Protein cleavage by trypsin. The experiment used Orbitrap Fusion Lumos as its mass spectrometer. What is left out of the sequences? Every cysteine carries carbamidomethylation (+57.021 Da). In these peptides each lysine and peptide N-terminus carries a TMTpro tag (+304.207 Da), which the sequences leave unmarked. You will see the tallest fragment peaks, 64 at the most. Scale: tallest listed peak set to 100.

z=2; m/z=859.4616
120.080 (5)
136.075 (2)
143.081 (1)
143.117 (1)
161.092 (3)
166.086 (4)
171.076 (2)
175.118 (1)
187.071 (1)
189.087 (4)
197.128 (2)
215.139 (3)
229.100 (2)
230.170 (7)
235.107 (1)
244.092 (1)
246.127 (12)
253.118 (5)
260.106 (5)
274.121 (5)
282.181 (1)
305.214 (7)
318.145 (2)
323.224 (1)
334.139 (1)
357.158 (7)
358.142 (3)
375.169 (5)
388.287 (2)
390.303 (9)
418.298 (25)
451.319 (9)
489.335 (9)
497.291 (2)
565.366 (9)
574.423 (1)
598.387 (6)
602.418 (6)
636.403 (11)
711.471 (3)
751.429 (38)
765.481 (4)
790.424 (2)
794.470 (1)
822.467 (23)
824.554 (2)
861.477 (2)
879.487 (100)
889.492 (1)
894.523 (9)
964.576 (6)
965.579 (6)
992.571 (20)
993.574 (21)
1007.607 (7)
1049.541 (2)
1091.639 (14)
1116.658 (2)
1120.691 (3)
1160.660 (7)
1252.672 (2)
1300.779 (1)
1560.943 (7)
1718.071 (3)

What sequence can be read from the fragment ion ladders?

Neutral mass 1716.909 Da (precursor m/z 859.4616, 2+).

b series from the N-terminal end, starting value H+ (1.007):
b1 418.298: +417.291 = L/I with the terminal +304.21
b2 565.366: +147.068 = F
b3 636.403: +71.037 = A
b4 751.429: +115.026 = D
b5 822.467: +71.038 = A
b6 879.487: +57.020 = G
b7 992.571: +113.084 = L/I
b8 1091.639: +99.068 = V
Step from the last b ion to MH+ less water: 608.27 = a gap (residues unknown)

Partial sequence: LFADAGLV<608.27>. L is written for L/I.

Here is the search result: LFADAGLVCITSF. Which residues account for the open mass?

608.27 = C(cam)ITSF (calculated 608.263)
Its calculated mass is 1716.908 Da, and the precursor gives 1716.909.

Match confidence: almost certain
Ion assignments:
immonium F: 120.080
int. TS-CO: 161.092
y1: 166.086
int. TS-H2O: 171.076
int. AD: 187.071
int. TS: 189.087
int. IT-H2O: 197.128
int. IT: 215.139
y2-H2O: 235.107
int. DAG: 244.092
int. CI-CO: 246.127
y2: 253.118
int. VC: 260.106
int. CI: 274.121
intact tag: 305.214
int. FAD: 334.139
int. CIT-H2O: 357.158
int. CIT: 375.169
a1: 390.303
b1: 418.298
b2: 565.366
b3: 636.403
b4: 751.429
a5: 794.470
b5: 822.467
b6-H2O: 861.477
b6: 879.487
a7: 964.576
a7 M+1: 965.579
b7: 992.571
b7 M+1: 993.574
b8: 1091.639